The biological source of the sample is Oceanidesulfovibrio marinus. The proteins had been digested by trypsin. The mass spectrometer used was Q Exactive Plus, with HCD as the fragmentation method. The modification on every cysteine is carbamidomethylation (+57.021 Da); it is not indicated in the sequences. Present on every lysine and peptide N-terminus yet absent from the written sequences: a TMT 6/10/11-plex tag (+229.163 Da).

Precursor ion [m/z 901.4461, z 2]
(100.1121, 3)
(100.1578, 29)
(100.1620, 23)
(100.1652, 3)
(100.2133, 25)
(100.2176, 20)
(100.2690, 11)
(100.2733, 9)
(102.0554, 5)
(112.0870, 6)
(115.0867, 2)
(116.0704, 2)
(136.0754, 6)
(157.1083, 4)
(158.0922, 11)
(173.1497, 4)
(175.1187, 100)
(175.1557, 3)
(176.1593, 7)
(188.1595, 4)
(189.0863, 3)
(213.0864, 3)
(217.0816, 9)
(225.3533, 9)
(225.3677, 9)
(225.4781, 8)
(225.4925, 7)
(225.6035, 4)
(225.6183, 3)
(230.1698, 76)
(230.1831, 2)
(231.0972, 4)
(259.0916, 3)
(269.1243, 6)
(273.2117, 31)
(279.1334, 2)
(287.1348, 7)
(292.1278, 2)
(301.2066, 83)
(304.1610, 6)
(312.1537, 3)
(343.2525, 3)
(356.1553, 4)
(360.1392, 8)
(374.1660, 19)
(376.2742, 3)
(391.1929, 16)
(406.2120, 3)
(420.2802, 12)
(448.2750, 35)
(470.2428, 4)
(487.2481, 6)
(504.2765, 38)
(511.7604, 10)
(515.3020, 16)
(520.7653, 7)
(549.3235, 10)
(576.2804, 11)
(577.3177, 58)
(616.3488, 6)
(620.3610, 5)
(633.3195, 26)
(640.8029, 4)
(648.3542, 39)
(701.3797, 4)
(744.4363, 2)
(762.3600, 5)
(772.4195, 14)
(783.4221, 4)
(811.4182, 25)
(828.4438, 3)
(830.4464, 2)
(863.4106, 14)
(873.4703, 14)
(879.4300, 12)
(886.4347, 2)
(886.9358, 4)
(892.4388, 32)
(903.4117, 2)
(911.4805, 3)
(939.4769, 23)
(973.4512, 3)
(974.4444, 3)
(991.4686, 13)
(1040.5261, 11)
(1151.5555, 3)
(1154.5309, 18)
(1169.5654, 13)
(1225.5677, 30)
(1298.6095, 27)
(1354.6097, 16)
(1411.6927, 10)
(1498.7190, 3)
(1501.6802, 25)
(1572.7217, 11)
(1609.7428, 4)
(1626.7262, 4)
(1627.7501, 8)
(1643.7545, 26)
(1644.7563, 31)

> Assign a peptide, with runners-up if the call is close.
AFEAYQTEEISER
How sure: 99%
Could also be: none close

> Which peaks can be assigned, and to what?
y1+ +R at 175.1187 | y2+ +E at 304.1610 | y3+ +S at 391.1929 | y4+ +I at 504.2765 | y5+ +E at 633.3195 | y6+ +E at 762.3600 | y7+ +T at 863.4106 | y8+ +Q at 991.4686 | y9+ +Y at 1154.5309 | y10+ +A at 1225.5677 | y11+ +E at 1354.6097 | y12+ +F at 1501.6802 | b1+ +A at 301.2066 | b2+ +F at 448.2750 | b3+ +E at 577.3177 | b4+ +A at 648.3542 | b5+ +Y at 811.4182 | b6+ +Q at 939.4769 | b7+ +T at 1040.5261 | b8+ +E at 1169.5654 | b9+ +E at 1298.6095 | b10+ +I at 1411.6927 | b11+ +S at 1498.7190 | y1-H2O+ at 157.1083 | y1-NH3+ at 158.0922 | y2-NH3+ at 287.1348 | y3-NH3+ at 374.1660 | y4-NH3+ at 487.2481 | y8-H2O+ at 973.4512 | y8-NH3+ at 974.4444 | b8-H2O+ at 1151.5555 | b12-H2O+ at 1609.7428 | a1+ at 273.2117 | a2+ at 420.2802 | a3+ at 549.3235 | a4+ at 620.3610 | a5+ at 783.4221 | a6+ at 911.4805 | parent-H2O++ at 892.4388 | internal-SE-CO at 189.0863 | internal-TE-H2O at 213.0864 | internal-SE at 217.0816 | internal-TE at 231.0972 | internal-EE at 259.0916 | internal-YQ at 292.1278 | internal-TEE at 360.1392 | imm E at 102.0554 | imm R-NH3 at 112.0870 | imm Y at 136.0754 | intact tag at 230.1698

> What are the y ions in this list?
y1, y2, y3, y4, y5, y6, y7, y8, y9, y10, y11 and y12.

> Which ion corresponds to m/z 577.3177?
What appears at m/z 577.3177 is b3+, namely the first 3 residues (AFE), charge 1+.